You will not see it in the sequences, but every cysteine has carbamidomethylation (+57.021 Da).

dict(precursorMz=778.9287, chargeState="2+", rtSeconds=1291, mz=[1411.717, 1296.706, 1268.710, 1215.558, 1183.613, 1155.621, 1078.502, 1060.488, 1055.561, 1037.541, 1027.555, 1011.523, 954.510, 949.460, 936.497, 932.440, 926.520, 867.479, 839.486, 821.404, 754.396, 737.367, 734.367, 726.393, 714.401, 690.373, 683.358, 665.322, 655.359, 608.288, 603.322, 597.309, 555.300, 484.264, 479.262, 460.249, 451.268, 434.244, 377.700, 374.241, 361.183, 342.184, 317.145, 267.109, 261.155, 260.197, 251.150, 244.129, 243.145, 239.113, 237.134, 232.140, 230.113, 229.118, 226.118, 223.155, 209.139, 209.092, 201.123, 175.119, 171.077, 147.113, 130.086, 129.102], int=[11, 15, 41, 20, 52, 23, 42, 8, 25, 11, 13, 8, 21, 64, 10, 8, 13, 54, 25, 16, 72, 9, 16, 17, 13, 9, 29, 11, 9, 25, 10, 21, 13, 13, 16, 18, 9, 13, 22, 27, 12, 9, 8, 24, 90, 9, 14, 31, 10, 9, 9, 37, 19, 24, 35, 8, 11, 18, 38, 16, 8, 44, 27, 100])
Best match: RAQQAQALSTQINK, 99%
PTMs: none; Theoretical neutral mass: 1555.8431 Da; Intensity explained: 60%; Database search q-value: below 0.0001; Organism: Proteus mirabilis; Observed mass: 1555.843 Da; Stretches of unproven order: R1-Q4
Explained peaks:
- y1-H2O, 129.102
- y1-NH3, 130.086
- y1, 147.113
- internal LS, 201.123
- internal TQ, 230.113
- y2-H2O, 243.145
- y2-NH3, 244.129
- y2, 261.155
- internal STQ, 317.145
- y3, 374.241
- b7²⁺, 377.700
- b8²⁺, 434.244
- b4, 484.264
- b5, 555.300
- a6, 655.359
- b6, 683.358
- y6, 690.373
- b7-NH3, 737.367
- b7, 754.396
- a8, 839.486
- b8, 867.479
- a9, 926.520
- b9-H2O, 936.497
- b9, 954.510
- b10-H2O, 1037.541
- b10, 1055.561
- a11, 1155.621
- b11, 1183.613
- a12, 1268.710
- b12, 1296.706

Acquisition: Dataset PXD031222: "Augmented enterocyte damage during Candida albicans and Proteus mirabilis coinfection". Species listed for the study: Candida albicans and Proteus mirabilis HI4320. Conditions of this sample: strain: HI4320; medium: KBM cell culture medium; treatment: none (unconditioned medium); time: 5 h. Proteins were digested with trypsin. What were the spectra measured on? Q Exactive HF.